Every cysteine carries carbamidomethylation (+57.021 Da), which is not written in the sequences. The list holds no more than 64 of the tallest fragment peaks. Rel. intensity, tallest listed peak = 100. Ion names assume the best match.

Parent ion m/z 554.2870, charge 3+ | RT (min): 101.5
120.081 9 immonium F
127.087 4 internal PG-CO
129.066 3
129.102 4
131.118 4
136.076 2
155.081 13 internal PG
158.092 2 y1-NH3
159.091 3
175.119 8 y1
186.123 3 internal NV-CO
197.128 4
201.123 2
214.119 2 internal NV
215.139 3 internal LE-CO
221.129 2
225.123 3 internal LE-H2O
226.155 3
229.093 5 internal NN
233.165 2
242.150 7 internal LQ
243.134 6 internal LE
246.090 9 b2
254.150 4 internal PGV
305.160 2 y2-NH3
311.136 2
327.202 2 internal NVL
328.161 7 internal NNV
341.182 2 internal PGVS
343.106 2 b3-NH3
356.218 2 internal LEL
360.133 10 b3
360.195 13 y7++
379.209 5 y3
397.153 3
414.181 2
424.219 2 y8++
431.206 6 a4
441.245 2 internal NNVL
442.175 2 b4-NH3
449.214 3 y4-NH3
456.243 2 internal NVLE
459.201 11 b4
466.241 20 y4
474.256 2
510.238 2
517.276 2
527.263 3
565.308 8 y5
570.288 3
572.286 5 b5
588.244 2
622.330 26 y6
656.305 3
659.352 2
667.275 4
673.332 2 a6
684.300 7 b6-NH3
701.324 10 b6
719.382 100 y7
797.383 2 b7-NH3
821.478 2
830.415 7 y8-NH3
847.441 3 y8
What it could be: {"MNNVLELQPGVSGFR": 0.99}
Chemical formula: C72H117N21O22S; Calculated monoisotopic mass: 1659.8403 Da; Explained intensity: 85%; Bonds covered: 12 of 14; Order taken from the database: M1-N2, G13-F14

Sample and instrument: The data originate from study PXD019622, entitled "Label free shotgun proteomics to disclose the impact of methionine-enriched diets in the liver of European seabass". Sample source (organism): Dicentrarchus labrax. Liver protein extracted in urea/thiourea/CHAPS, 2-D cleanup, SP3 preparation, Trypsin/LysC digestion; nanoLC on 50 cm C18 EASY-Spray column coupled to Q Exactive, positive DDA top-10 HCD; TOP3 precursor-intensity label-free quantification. Experimental condition: material: liver; time: 85 days of feeding. Proteins were cut into peptides with trypsin. The spectra were recorded on Q Exactive.